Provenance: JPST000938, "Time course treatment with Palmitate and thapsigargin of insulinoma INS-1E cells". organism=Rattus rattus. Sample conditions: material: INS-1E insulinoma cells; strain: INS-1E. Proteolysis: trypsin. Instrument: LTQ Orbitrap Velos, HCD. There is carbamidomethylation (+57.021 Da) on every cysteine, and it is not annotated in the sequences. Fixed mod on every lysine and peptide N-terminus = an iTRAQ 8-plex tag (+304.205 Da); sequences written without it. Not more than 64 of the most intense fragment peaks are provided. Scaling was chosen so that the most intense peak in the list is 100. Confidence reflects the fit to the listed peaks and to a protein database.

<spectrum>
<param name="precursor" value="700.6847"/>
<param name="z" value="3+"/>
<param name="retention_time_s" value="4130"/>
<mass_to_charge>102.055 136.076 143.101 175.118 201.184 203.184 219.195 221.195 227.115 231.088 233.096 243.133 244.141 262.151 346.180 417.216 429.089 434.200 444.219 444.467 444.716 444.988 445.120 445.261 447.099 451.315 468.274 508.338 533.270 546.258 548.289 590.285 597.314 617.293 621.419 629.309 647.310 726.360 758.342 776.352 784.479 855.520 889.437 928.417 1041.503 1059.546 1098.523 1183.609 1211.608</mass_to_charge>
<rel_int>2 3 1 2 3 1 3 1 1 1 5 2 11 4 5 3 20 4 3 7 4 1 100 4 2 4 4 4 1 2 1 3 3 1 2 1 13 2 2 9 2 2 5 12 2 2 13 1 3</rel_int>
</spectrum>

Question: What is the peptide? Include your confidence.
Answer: YEESDLGLLEGGVGDSR [confident, 99%]

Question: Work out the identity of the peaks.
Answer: 175.118 [y1], 262.151 [y2], 434.200 [y4], 533.270 [y5], 590.285 [y6], 647.310 [y7], 776.352 [y8], 889.437 [y9], 1059.546 [y11], 468.274 [b1], 597.314 [b2], 726.360 [b3], 928.417 [b5], 1041.503 [b6], 1098.523 [b7], 1211.608 [b8], 244.141 [y2-H2O], 758.342 [y8-H2O], 1183.609 [a8], 102.055 [imm E], 136.076 [imm Y]

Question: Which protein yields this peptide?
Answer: Actin-histidine N-methyltransferase (Setd3, G3V6U9, Rattus norvegicus), residues 502 to 518.

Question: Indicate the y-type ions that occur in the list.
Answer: y1, y2, y4, y5, y6, y7, y8, y9 and y11.

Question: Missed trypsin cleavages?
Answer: No.